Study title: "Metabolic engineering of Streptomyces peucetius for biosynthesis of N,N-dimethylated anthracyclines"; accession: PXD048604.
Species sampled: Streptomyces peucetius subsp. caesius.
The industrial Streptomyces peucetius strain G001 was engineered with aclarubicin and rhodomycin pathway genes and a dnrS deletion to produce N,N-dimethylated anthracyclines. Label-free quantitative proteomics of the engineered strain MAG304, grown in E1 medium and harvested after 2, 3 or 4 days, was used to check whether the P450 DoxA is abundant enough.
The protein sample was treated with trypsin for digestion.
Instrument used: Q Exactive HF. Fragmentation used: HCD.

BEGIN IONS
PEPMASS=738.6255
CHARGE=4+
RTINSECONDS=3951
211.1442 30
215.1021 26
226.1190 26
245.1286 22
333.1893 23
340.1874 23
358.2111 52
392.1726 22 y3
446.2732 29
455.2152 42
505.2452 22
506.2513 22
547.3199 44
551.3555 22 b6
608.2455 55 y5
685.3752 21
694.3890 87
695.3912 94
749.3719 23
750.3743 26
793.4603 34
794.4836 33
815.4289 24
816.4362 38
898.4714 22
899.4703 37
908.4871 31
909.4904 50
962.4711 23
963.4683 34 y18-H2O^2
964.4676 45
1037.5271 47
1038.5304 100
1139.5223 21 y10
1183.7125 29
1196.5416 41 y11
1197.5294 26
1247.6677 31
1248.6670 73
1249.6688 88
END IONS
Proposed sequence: IVGPAIIGADTVISDAYVGPFTSVSEGC(cam)R [0.60]
Measured neutral mass: 2950.473 Da
Probably co-isolated: DVDKPFLM(ox)PIEDVFTITGR/3 at m/z 737.05, with b2 215.1021, y3 333.1893, y4 446.2732, y5 547.3199, y6 694.3890, y7 793.4603, b7 815.4289, y8 908.4871, b8 962.4711, y9 1037.5271, y11 1247.6677